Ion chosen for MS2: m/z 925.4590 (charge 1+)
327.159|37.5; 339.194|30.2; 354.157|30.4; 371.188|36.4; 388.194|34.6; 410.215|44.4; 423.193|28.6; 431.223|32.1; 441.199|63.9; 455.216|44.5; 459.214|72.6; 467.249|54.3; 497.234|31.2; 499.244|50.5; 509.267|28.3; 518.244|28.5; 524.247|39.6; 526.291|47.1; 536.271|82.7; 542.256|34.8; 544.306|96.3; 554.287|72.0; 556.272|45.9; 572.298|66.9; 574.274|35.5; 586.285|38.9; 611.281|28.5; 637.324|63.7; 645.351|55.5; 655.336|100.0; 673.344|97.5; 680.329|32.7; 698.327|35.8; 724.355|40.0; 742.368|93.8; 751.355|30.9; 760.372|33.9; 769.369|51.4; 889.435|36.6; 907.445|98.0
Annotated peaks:
* 354.157 = y3 +TSF
* 467.249 = y4 +L
* 554.287 = y5 +S
* 698.327 = y7 +GS
* 769.369 = y8 +A
* 459.214 = b6
* 572.298 = b7 +L
* 673.344 = b8 +T
* 760.372 = b9 +S
* 536.271 = y5-18
* 680.329 = y7-18
* 751.355 = y8-18
* 441.199 = b6-18
* 655.336 = b8-18
* 742.368 = b9-18
* 431.223 = a6
* 544.306 = a7
* 645.351 = a8
* 907.445 = precursor-18
Match: GVAGSSLTSF 0.99
Formula: C40H64N10O15
Precursor error: -3.8 ppm
Explained intensity: 60%
Cleavages seen: 7 of 9
Precursor neutral mass: 924.452 Da
Residues whose order the peaks leave open: G1-V2, G4-S5

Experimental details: Sample source (organism): Homo sapiens. Conditions of this sample: material: pleural effusion cells; clinical group: epithelioid malignant pleural mesothelioma; extract: HLA class I peptides (W6/32 immunoprecipitation). Enzyme: none (no digestion step). Instrument of acquisition: Bruker Daltonics timsTOF series.